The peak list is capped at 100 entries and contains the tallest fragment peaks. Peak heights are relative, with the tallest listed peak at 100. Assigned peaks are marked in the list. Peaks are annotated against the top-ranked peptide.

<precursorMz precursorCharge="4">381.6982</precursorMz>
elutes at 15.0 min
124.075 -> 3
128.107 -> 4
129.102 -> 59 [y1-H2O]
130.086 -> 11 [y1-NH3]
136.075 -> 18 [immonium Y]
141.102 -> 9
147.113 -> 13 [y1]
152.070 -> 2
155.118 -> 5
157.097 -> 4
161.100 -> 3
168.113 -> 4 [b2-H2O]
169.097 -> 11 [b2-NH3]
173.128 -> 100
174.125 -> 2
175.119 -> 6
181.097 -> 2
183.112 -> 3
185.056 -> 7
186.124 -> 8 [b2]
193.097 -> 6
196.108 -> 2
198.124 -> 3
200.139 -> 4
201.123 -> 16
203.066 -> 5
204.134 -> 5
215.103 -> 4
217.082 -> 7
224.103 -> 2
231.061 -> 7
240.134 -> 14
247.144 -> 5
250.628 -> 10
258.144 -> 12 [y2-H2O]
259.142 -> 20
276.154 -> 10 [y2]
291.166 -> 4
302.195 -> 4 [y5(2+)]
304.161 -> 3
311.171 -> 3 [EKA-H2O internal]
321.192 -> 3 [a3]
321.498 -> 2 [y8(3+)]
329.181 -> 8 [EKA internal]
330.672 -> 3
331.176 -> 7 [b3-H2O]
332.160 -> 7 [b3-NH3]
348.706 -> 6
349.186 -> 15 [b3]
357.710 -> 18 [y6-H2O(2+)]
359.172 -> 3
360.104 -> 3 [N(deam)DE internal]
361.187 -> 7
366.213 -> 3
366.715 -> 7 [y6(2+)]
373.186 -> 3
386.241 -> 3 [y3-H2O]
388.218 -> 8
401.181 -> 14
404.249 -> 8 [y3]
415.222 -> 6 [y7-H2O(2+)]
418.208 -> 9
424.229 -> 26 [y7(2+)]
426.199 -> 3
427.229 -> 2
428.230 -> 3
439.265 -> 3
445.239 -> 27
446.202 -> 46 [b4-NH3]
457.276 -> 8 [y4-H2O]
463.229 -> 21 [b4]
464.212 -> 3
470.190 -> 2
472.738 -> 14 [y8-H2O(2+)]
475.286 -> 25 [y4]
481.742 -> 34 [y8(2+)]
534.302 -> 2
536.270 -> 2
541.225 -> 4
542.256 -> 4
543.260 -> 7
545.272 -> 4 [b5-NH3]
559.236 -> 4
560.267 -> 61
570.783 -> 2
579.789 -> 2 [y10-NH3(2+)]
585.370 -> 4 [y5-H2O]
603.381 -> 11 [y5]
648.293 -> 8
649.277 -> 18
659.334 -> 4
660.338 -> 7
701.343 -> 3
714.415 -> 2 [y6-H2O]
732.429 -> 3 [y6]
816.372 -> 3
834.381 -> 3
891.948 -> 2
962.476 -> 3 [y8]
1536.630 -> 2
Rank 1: KGYNVN(deam)DEKAKEK - 0.99
Modifications: deamidation on N6 | Molecular formula: C65H106N18O24 | Theoretical neutral mass: 1522.7627 Da | Error: +0.6 ppm | Explained intensity: 47% | From protein: Brain acid soluble protein 1 (BASP1, P80723) | Observed mass: 1522.764 Da

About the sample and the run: Derived from Homo sapiens. The sample: clinical group: histologically normal; time: adult; material: frontal cortex; extract: basic reversed-phase peptide fractionation; method: basic reversed-phase fractionation, LTQ Orbitrap Elite; fraction: 02. Protease used: trypsin. Tandem mass spectra were obtained by HCD.